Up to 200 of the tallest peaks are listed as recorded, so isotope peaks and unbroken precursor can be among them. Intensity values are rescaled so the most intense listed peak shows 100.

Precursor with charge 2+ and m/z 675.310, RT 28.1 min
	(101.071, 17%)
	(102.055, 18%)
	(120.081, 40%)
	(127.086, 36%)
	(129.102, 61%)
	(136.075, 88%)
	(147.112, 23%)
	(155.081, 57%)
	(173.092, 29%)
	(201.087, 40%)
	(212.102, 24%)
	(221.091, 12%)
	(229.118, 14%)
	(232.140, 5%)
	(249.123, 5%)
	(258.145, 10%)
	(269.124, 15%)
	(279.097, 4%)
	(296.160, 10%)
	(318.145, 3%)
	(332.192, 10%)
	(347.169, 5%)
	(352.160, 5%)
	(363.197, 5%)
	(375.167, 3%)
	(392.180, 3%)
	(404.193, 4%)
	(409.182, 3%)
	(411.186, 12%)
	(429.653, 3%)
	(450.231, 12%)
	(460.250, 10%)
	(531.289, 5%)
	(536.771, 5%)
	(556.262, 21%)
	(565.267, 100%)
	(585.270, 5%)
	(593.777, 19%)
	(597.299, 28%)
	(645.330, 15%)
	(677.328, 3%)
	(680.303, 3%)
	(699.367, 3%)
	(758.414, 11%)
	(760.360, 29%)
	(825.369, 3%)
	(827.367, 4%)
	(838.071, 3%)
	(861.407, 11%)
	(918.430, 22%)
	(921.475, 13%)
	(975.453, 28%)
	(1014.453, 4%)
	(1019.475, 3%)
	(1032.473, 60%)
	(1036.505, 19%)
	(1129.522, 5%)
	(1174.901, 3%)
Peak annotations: 120.081 is imm(F), 127.086 is int GP-CO, 136.075 is imm(Y), 155.081 is int GP, 212.102 is int GPG, 221.091 is b2, 269.124 is int GPGG, 318.145 is b3, 347.169 is a4, 363.197 is y3, 375.167 is b4, 450.231 is y4, 556.262 is y11-H2O^2, 565.267 is y11^2, 593.777 is y12^2, 597.299 is y5, 760.360 is y6, 861.407 is y7, 918.430 is y8, 975.453 is y9, 1032.473 is y10, 1129.522 is y11
Proposed sequence: YGPGGGTYFSTSR
Reliability: almost certain, 99%
Mods: none; Formula: C60H84N16O20; Matched intensity: 62%; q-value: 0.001; Source protein: Uncharacterized protein (ZG16B, G3MZ19); Residues: 21-33; Organism: Bos taurus; Order not fixed by the main ion series: T11-R13

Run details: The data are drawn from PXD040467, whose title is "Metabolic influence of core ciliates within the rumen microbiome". Origin (species): Bos taurus. Sample details: material: rumen fluid; extract: SDS lysate, in-gel tryptic digest. The peptides come from proteins digested with trypsin. Mass spectrometer: Q Exactive HF.